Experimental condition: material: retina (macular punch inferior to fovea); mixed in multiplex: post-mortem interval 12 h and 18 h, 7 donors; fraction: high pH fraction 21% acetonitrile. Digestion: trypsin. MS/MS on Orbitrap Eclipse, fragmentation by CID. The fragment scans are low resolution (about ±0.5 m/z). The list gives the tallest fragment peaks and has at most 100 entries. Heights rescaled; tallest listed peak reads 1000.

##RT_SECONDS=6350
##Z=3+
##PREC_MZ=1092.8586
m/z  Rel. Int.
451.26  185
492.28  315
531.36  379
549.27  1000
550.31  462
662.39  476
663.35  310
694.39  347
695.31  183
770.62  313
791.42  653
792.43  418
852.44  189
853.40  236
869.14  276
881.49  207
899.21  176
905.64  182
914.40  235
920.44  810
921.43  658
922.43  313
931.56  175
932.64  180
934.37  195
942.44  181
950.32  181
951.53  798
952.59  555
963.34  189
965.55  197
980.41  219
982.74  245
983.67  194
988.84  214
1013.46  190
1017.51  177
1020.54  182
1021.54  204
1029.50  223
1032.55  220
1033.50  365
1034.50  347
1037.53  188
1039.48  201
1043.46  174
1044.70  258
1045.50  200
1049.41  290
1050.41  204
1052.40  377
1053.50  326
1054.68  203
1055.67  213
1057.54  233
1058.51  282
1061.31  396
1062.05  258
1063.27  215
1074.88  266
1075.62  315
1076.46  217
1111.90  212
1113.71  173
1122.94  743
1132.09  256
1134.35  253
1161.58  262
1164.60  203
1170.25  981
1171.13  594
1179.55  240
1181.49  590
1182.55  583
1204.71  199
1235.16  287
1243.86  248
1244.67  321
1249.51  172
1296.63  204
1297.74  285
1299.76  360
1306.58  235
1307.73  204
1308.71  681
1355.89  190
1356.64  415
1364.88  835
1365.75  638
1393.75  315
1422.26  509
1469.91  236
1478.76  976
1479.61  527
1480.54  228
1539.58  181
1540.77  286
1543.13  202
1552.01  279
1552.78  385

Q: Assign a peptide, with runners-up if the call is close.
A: {"(tmtpro)-LIYGTVTEDNEEEDDDTLEELGGLFR": "99%"}

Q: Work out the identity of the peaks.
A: y4 at 492.28; b2 at 531.36; y5 at 549.27; y5 M+1 at 550.31; y6 at 662.39; b3 at 694.39; b3 M+1 at 695.31; y7 at 791.42; y7 M+1 at 792.43; b5 at 852.44; y8 at 920.44; y16++ at 934.37; b6 at 951.53; b6 M+1 at 952.59; y9 at 1033.50; b17++ at 1122.94; b18-H2O++ at 1170.25; b8 at 1181.49; b19++ at 1243.86; y11 at 1249.51; b9 at 1296.63; b21++ at 1364.88; b25++ at 1552.01

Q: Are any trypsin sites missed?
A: Zero missed sites.

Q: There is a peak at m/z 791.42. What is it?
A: The ion y7 accounts for m/z 791.42: the last 7 residues (ELGGLFR), charge 1+.

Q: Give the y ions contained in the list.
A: y4, y5, y6, y7, y8, y9, y11 and y16.